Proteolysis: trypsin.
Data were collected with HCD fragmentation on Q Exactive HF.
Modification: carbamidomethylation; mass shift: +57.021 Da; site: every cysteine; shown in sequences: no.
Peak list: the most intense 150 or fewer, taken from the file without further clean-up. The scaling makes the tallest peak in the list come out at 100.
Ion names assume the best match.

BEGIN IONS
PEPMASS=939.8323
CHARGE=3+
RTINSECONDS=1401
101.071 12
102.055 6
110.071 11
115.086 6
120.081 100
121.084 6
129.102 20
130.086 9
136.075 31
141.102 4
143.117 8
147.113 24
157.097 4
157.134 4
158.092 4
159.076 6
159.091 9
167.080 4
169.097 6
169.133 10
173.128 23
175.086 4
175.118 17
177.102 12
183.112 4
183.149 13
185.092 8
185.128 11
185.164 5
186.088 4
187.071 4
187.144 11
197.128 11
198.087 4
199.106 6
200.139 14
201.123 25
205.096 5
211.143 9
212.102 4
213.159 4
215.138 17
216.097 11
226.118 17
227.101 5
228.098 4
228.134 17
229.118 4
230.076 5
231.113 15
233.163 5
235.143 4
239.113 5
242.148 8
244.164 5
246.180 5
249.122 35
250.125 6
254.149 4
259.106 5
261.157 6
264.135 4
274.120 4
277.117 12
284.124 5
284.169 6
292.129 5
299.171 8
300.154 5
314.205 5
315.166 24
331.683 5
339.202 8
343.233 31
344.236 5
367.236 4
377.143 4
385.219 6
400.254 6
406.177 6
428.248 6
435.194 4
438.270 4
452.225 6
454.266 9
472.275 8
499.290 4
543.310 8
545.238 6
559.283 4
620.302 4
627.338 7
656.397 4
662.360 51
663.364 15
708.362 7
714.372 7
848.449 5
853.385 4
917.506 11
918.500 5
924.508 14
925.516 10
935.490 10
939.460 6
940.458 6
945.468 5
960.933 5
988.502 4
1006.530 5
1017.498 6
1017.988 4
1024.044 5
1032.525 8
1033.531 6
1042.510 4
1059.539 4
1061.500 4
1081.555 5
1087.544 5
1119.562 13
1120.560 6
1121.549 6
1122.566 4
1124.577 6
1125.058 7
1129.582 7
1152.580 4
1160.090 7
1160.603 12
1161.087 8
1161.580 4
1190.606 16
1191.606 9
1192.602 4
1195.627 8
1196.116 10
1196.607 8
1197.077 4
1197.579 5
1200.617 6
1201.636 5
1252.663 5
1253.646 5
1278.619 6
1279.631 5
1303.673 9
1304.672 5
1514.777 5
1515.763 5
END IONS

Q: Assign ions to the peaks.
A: 147.11 is y1, 246.18 is y2, 343.23 is y3, 472.28 is y4, 543.31 is y5, 656.40 is y6, 917.51 is y9, 1032.53 is y10, 1119.56 is y11, 1190.61 is y12, 1303.67 is y13, 1124.58 is y21^2, 1160.09 is y22^2, 1195.63 is y23^2, 201.12 is b2, 315.17 is b3, 428.25 is b4, 499.29 is b5, 1042.51 is b10, 1252.66 is b12, 708.36 is b13^2, 1514.78 is b14, 1081.56 is b21^2, 129.10 is y1-18, 130.09 is y1-17, 454.27 is y4-18, 183.11 is b2-18, 1121.55 is b11-18, 1122.57 is b11-17, 1129.58 is b22-17^2, 173.13 is a2, 400.25 is a4, 230.08 is int(DGG), 299.17 is int(NLA), 377.14 is int(DGGF), 102.06 is Imm-E, 120.08 is Imm-F, 136.08 is Imm-Y, 121.08 is Imm-F iso1, 344.24 is y3 iso1, 1033.53 is y10 iso1, 1120.56 is y11 iso1, 1191.61 is y12 iso1, 1192.60 is y12 iso2, 1304.67 is y13 iso1

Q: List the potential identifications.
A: SLNLAASDNRPLYVIASDGGFLAEPVK [almost certain]

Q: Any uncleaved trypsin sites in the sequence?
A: None.